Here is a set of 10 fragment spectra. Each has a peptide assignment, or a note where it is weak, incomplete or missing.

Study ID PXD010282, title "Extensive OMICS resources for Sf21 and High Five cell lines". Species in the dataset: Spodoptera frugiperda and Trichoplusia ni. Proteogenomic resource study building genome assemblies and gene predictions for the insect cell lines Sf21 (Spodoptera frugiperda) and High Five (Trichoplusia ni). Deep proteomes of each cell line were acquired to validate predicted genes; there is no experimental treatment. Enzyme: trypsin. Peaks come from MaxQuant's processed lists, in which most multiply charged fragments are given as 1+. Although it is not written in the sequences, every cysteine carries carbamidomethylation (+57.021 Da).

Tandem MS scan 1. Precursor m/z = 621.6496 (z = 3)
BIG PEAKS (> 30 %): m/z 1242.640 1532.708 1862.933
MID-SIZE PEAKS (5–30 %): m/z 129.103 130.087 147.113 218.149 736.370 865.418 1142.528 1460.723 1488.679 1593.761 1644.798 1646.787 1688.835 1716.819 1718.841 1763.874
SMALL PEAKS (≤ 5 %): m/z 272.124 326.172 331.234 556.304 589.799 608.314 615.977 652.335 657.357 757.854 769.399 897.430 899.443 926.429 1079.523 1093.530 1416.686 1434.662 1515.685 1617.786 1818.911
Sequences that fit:
1. GDVVSTPLDLEQAQYAR as its M+1 isotope, high, 90%
Modified residues: none; Monoisotopic mass: 1860.9218 Da; Source protein: Myosin-IB isoform X1 (LOC113492074, A0A7E5VA48); Protein positions: 393-409; Stretches of unproven order: G1-V3, V4-T6, P7-L8, D9-L10, A13-R17
What each peak is: [(608.314, "y5"), (736.370, "y6 +Q"), (865.418, "y7 +E"), (1093.530, "y9 +DL"), (652.335, "y11²⁺ +PL"), (272.124, "b3 +GDV"), (769.399, "b8")]

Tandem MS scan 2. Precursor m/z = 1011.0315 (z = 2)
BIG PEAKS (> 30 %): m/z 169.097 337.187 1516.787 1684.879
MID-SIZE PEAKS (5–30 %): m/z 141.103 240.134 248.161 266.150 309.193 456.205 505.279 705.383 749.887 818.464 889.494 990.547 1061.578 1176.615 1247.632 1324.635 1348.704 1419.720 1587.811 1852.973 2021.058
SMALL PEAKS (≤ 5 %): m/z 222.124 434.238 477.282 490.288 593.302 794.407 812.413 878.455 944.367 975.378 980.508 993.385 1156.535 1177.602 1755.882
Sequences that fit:
1. PAPAPAPATADATALSQEITK, very high, 99%
Modified residues: none; Monoisotopic mass: 2020.0477 Da; Precursor mass error: +0.4 ppm; Source protein: Bifunctional glutamate/proline--tRNA ligase (LOC113498448, A0A7E5W0U1); Protein positions: 871-891; Stretches of unproven order: P1-A2, S16-Q17, E18-I19, T20-K21
What each peak is: [(248.161, "y2 +TK"), (490.288, "y4 +EI"), (705.383, "y6 +SQ"), (818.464, "y7 +L"), (889.494, "y8 +A"), (990.547, "y9 +T"), (1061.578, "y10 +A"), (1176.615, "y11 +D"), (1247.632, "y12 +A"), (1348.704, "y13 +T"), (1419.720, "y14 +A"), (1516.787, "y15 +P"), (1587.811, "y16 +A"), (794.407, "y16²⁺"), (1684.879, "y17 +P"), (1755.882, "y18 +A"), (878.455, "y18²⁺"), (1852.973, "y19 +P"), (169.097, "b2 +PA"), (266.150, "b3 +P"), (337.187, "b4 +A"), (434.238, "b5 +P"), (505.279, "b6 +A"), (749.887, "y15-H2O²⁺"), (141.103, "a2"), (309.193, "a4"), (477.282, "a6"), (2021.058, "precursor"), (240.134, "int(APA)")]

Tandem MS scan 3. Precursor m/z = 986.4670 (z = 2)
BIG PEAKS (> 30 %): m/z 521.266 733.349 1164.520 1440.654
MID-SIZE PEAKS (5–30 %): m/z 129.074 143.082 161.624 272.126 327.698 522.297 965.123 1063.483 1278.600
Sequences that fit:
1. AAELFYLTDNTPN[Deamidated]SSATR, high, 90%
Modified residues: deamidation on N13; Monoisotopic mass: 1970.9222 Da; Precursor mass error: -1.4 ppm; Source protein: Ubiquinone biosynthesis protein (LOC113496685, A0A7E5VTY3); Protein positions: 220-237; Stretches of unproven order: L4-F5, Y6-L7, D9-T11, P12-N13, S14-R18
What each peak is: [(521.266, "y5"), (733.349, "y7 +PN[Deamidated]"), (1063.483, "y10 +DNT"), (1164.520, "y11 +T"), (1440.654, "y13 +YL"), (143.082, "b2 +AA"), (272.126, "b3 +E")]

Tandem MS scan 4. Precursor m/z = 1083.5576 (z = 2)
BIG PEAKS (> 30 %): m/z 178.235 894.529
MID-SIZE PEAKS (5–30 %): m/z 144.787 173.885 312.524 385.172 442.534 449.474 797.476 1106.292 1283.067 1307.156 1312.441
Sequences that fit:
1. SPEAVPM[Oxidation]ETEALPPPLETIK as its M+1 isotope, low, 55%
2. anything else, low, 45%
What each peak is: [(797.476, "y7"), (894.529, "y8 +P"), (385.172, "b4")]

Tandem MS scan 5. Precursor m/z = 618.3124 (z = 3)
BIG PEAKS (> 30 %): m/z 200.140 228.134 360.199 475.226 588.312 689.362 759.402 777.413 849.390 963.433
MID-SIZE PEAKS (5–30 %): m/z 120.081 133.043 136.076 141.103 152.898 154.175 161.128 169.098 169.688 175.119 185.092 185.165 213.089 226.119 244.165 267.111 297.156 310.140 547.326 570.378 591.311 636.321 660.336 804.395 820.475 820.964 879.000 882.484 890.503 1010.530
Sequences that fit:
1. DPPPALSVINCTIN[Deamidated]GQR, very high, 99%
Modified residues: deamidation on N14; Monoisotopic mass: 1851.9149 Da; Precursor mass error: +0.3 ppm; Stretches of unproven order: D1-P2, P4-L6, S7-V8, G15-Q16
What each peak is: [(175.119, "y1 +R"), (360.199, "y3 +GQ"), (475.226, "y4 +N[Deamidated]"), (588.312, "y5 +I"), (689.362, "y6 +T"), (849.390, "y7 +C"), (963.433, "y8 +N"), (213.089, "b2 +DP"), (310.140, "b3 +P"), (591.311, "b6 +PAL"), (777.413, "b8 +SV"), (890.503, "b9 +I"), (660.336, "b7-H2O"), (759.402, "b8-H2O"), (185.092, "a2"), (141.103, "int(PA-CO)"), (169.098, "int(PA)"), (200.140, "int(IN-CO)"), (228.134, "int(IN)"), (133.043, "imm. C(cam)")]

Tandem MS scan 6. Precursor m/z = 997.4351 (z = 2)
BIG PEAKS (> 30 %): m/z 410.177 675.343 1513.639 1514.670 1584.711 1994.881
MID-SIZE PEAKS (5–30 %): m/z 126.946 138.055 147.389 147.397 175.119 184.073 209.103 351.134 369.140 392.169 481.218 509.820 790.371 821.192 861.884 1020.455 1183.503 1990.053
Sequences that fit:
1. NASHAGSWYTEN[Deamidated]GNELSR, high, 90%
Modified residues: deamidation on N12; Monoisotopic mass: 1992.8562 Da; Precursor mass error: -0.3 ppm; Stretches of unproven order: N1-H4, G6-W8, T10-E11, G13-S17
What each peak is: [(175.119, "y1 +R"), (675.343, "y6"), (790.371, "y7 +N[Deamidated]"), (1020.455, "y9 +TE"), (1183.503, "y10 +Y"), (1513.639, "y13 +GSW"), (1584.711, "y14 +A"), (410.177, "b4"), (481.218, "b5 +A"), (392.169, "b4-H2O"), (209.103, "int(HA)")]

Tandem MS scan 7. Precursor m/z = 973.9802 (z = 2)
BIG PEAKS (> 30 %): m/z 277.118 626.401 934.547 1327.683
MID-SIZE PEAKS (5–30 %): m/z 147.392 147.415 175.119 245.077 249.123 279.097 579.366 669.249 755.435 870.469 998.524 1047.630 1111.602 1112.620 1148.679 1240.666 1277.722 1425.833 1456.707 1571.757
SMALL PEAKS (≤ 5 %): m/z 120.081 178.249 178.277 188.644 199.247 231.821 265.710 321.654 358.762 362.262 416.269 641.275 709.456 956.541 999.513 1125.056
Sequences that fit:
1. FEVDESELQDEPLQLR, high, 90%
Modified residues: none; Monoisotopic mass: 1945.9269 Da; Precursor mass error: +9.7 ppm; Stretches of unproven order: F1-E2, P12-L13, Q14-L15
What each peak is: [(175.119, "y1 +R"), (416.269, "y3 +QL"), (626.401, "y5 +PL"), (755.435, "y6 +E"), (870.469, "y7 +D"), (998.524, "y8 +Q"), (1111.602, "y9 +L"), (1240.666, "y10 +E"), (1327.683, "y11 +S"), (1456.707, "y12 +E"), (1571.757, "y13 +D"), (277.118, "b2 +FE"), (249.123, "a2"), (245.077, "int(DE)"), (120.081, "imm. F")]

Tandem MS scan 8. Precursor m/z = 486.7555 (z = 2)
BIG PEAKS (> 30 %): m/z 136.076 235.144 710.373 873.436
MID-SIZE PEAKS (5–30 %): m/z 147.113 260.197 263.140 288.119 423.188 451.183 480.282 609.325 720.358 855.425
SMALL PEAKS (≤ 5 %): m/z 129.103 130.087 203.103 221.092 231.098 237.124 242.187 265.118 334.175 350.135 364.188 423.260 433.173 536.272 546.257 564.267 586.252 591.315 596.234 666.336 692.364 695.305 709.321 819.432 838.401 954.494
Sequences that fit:
1. VYTEVFSK, very high, 99%
Modified residues: none; Monoisotopic mass: 971.4964 Da; Precursor mass error: +0.1 ppm; Source protein: DnaJ homolog subfamily C member 21 (LOC113505336, A0A7E5WUE2); Protein positions: 109-116; Stretches of unproven order: V5-S7
What each peak is: [(147.113, "y1 +K"), (480.282, "y4 +VFS"), (609.325, "y5 +E"), (710.373, "y6 +T"), (873.436, "y7 +Y"), (263.140, "b2 +VY"), (364.188, "b3 +T"), (129.103, "y1-H2O"), (130.087, "y1-NH3"), (591.315, "y5-H2O"), (692.364, "y6-H2O"), (855.425, "y7-H2O"), (235.144, "a2"), (203.103, "int(TE-CO)"), (231.098, "int(TE)"), (237.124, "int(YT-CO)"), (265.118, "int(YT)"), (334.175, "int(VFS)"), (136.076, "imm. Y")]

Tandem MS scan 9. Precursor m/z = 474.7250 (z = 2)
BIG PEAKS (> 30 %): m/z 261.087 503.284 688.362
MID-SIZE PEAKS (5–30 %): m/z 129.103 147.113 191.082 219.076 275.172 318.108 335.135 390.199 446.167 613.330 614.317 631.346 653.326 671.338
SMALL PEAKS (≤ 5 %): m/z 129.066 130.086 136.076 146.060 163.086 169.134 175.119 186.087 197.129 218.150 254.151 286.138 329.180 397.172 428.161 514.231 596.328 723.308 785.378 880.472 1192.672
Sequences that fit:
1. YN[Ammonia-loss]GQLDGAK, moderate, 70%
2. anything else, very low, 30%
What each peak is: [(147.113, "y1 +K"), (218.150, "y2 +A"), (275.172, "y3 +G"), (390.199, "y4 +D"), (503.284, "y5 +L"), (631.346, "y6 +Q"), (688.362, "y7 +G"), (785.378, "y8 +N[Ammonia-loss]"), (261.087, "b2 +YN[Ammonia-loss]"), (318.108, "b3 +G"), (446.167, "b4 +Q"), (129.103, "y1-H2O"), (130.086, "y1-NH3"), (613.330, "y6-H2O"), (614.317, "y6-NH3"), (671.338, "y7-NH3"), (428.161, "b4-H2O"), (129.066, "int(GA)"), (186.087, "int(GQ)"), (286.138, "int(LDG)"), (136.076, "imm. Y")]

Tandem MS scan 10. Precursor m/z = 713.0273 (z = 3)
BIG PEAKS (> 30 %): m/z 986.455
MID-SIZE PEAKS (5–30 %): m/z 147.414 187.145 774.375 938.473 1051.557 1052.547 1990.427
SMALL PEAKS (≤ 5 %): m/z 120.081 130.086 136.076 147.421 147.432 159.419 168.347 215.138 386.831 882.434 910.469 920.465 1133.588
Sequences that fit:
1. TIAVHSQSNIVPDCPVGWR as its M+1 isotope, high, 90%
Modified residues: only the fixed ones; Monoisotopic mass: 2135.0582 Da; Source protein: Collagen alpha-1(IV) chain (LOC113501211, A0A7E5WD26); Protein positions: 1641-1659; Stretches of unproven order: T1-I2, A3-N9, P12-D13, C14-R19
What each peak is: [(774.375, "y6"), (986.455, "y8 +PD"), (215.138, "b2 +TI"), (938.473, "b9"), (1051.557, "b10 +I"), (920.465, "b9-H2O"), (187.145, "a2")]